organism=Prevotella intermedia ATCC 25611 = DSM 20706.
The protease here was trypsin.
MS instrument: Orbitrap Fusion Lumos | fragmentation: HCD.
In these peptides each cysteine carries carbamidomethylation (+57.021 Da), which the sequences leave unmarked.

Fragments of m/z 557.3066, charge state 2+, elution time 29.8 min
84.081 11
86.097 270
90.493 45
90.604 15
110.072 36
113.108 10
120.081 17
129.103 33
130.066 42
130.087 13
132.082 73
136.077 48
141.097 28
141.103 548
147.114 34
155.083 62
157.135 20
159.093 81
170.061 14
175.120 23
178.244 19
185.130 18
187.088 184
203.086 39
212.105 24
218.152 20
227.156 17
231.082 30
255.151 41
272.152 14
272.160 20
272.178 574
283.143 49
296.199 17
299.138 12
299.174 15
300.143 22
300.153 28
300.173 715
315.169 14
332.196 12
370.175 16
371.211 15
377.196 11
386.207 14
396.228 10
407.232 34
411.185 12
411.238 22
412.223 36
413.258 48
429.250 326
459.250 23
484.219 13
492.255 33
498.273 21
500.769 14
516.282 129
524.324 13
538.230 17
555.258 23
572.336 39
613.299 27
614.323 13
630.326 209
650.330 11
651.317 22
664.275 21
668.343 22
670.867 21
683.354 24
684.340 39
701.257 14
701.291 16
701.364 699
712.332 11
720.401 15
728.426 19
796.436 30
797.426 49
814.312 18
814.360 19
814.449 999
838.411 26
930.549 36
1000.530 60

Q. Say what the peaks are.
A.
147.11: y1 +K
218.15: y2 +A
332.20: y3 +N
429.25: y4 +P
516.28: y5 +S
630.33: y6 +N
701.36: y7 +A
814.45: y8 +I
1000.53: y9 +W
500.77: y9 2+
300.17: b2 +LW
413.26: b3 +I
129.10: y1-H2O
130.09: y1-NH3
315.17: y3-NH3
411.24: y4-H2O
412.22: y4-NH3
498.27: y5-H2O
613.30: y6-NH3
683.35: y7-H2O
684.34: y7-NH3
796.44: y8-H2O
797.43: y8-NH3
492.26: y9-NH3 2+
668.34: b6-NH3
272.18: a2
157.14: internal-IA-CO
185.13: internal-IA
212.11: internal-PN
283.14: internal-PNA
299.14: internal-NSP
299.17: internal-IAN
370.18: internal-ANSP
371.21: internal-WIA
386.21: internal-IANS
84.08: imm. K-NH3
86.10: imm. L/I
159.09: imm. W

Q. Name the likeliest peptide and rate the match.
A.
#1 LWIANSPNAK (confident)